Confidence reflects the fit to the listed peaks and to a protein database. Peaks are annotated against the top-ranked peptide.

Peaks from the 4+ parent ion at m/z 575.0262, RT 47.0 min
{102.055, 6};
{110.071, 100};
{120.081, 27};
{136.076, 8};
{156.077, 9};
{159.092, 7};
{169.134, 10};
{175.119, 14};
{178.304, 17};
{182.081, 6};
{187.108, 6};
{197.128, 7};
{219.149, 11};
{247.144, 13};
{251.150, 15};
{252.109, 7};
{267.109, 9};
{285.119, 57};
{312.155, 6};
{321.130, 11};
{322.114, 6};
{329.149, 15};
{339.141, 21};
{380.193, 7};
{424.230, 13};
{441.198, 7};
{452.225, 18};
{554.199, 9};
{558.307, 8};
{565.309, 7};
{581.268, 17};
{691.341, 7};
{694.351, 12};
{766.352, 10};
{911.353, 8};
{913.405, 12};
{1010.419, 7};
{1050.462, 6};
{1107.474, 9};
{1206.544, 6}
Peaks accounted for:
m/z 102.055: imm. E
m/z 110.071: imm. H
m/z 159.092: imm. W
m/z 169.134: internal PV-CO
m/z 197.128: internal PV
m/z 251.150: internal HL
m/z 252.109: internal NH
m/z 267.109: y2-H2O
m/z 285.119: y2
m/z 312.155: internal PVD
m/z 321.130: internal SNH-H2O
m/z 339.141: internal SNH
m/z 380.193: y3-H2O
m/z 424.230: a4
m/z 441.198: internal EPVD
m/z 452.225: b4
m/z 554.199: internal HWDD
m/z 565.309: b5
m/z 691.341: internal PVDELH
m/z 694.351: b6
m/z 913.405: y7
m/z 1050.462: y8
Assignment: LSNHLEPVDELHWDDVIHE
Assignment confidence: 90%
Monoisotopic mass: 2296.0760 Da
Mass error: -0.1 ppm
Share of listed intensity explained: 64%
Bonds covered: 6 of 18
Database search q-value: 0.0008
Protein match: Tyrosinase copper-binding domain-containing protein (O3P69_015327, A0AAW0T520)
Species: Scylla paramamosain
Peptide ends: one end was not made by the enzyme
Stretches of unproven order: L1-H4, P7-L11, W13-I17, H18-E19

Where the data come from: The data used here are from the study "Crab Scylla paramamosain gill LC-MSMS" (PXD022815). Species of origin: Scylla paramamosain. enzyme=trypsin. Fragmentation by HCD; spectra measured on Orbitrap Fusion Lumos.